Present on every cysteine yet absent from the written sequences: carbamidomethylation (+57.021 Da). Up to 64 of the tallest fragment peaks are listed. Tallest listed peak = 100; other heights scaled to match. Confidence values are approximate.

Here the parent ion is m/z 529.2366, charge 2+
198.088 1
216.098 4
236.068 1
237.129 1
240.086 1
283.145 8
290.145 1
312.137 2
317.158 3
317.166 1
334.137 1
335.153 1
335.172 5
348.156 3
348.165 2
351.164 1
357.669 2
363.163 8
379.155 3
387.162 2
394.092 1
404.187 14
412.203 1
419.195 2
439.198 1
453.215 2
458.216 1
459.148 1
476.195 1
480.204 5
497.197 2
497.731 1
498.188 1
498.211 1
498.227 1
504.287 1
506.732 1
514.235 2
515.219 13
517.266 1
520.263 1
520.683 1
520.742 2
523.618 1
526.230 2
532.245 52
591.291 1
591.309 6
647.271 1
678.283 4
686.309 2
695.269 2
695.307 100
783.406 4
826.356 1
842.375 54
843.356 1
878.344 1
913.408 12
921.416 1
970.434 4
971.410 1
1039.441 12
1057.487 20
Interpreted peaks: 290.145 = y2 +DR, 404.187 = y3 +N, 532.245 = y4 +Q, 695.307 = y5 +Y, 348.156 = y5^2, 842.375 = y6 +F, 913.408 = y7 +A, 970.434 = y8 +G, 216.098 = b3 +SGA, 363.163 = b4 +F, 526.230 = b5 +Y, 387.162 = y3-NH3, 514.235 = y4-H2O, 515.219 = y4-NH3, 678.283 = y5-NH3, 198.088 = b3-H2O, 335.172 = a4, 439.198 = internal-FYQ
Top candidate: SGAFYQNDR, confident
PTMs: none | Theoretical neutral mass: 1056.4625 Da | Precursor mass error: -3.6 ppm | Intensity explained: 71% | Bonds covered: 7 of 8 | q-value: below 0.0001 | Organism: Akkermansia muciniphila | Residues the ladder does not order: D8-R9

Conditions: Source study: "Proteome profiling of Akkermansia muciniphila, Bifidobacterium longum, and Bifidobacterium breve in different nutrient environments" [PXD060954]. The sample was sourced from Akkermansia muciniphila ATCC BAA-835. The enzyme used for digestion was trypsin. For these measurements the instrument was timsTOF Pro.